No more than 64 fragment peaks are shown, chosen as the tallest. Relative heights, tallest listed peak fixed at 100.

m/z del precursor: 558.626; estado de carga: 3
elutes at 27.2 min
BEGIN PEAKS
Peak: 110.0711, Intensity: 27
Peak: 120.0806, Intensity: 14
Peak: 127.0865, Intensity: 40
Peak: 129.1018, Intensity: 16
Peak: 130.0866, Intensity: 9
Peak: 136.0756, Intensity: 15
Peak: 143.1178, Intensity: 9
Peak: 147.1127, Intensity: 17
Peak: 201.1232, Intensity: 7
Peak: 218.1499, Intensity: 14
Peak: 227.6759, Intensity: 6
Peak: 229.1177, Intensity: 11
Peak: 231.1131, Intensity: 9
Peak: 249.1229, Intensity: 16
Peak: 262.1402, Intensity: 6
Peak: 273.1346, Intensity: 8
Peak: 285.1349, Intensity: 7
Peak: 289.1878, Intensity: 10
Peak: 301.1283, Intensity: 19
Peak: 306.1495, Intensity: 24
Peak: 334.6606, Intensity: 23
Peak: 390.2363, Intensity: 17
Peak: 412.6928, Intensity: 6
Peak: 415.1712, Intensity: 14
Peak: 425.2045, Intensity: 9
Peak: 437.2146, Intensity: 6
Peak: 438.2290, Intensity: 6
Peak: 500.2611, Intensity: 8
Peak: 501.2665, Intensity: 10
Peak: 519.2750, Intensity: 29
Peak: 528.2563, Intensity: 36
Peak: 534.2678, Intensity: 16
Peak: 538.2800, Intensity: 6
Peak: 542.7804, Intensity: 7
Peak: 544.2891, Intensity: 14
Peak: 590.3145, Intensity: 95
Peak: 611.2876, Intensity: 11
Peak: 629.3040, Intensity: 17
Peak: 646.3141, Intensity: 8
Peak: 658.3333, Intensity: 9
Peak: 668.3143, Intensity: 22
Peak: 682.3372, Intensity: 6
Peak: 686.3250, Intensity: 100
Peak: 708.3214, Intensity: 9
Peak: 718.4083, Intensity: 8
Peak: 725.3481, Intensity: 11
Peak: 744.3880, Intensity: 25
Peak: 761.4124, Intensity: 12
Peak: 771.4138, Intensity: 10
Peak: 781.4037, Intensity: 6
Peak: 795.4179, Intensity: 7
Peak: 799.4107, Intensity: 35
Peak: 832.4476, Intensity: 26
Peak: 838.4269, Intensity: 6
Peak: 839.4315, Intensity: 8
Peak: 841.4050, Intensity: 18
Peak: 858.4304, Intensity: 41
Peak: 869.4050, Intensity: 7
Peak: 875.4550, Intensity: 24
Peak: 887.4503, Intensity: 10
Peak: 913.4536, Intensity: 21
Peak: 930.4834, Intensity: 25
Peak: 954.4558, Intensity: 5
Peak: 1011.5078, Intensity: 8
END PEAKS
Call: HYGGLTGLNK(+43.01)AETAAK (90%)
PTMs: carbamylation on K10
Formula: C72H116N22O24
Share of listed intensity explained: 70%
Stretches of unproven order: H1-Y2
Labelled peaks: 147.11 (y1), 218.15 (y2), 289.19 (y3), 390.24 (y4), 519.28 (y5), 590.31 (y6), 761.41 (y7), 875.46 (y8), 438.23 (y8++), 301.13 (b2), 415.17 (b4), 528.26 (b5), 629.30 (b6), 686.33 (b7), 799.41 (b8), 913.45 (b9), 542.78 (b10++), 129.10 (y1-H2O), 130.09 (y1-NH3), 201.12 (y2-NH3), 501.27 (y5-H2O), 744.39 (y7-NH3), 858.43 (y8-NH3), 611.29 (b6-H2O), 306.15 (b6-H2O++), 668.31 (b7-H2O), 334.66 (b7-H2O++), 781.40 (b8-H2O), 534.27 (b10-NH3++), 273.13 (a2), 500.26 (a5), 658.33 (a7), 771.41 (a8), 110.07 (immonium H), 136.08 (immonium Y)

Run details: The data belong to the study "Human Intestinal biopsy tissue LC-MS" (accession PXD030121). Origin (species): Homo sapiens. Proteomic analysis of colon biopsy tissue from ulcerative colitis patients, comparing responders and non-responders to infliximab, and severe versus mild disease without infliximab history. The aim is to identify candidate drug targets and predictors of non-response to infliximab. Conditions of this sample: material: colon biopsy tissue; clinical group: severe ulcerative colitis; treatment: none (no infliximab history). Cleavage enzyme: trypsin. The mass spectrometer used was Orbitrap Exploris 480, with HCD as the fragmentation method.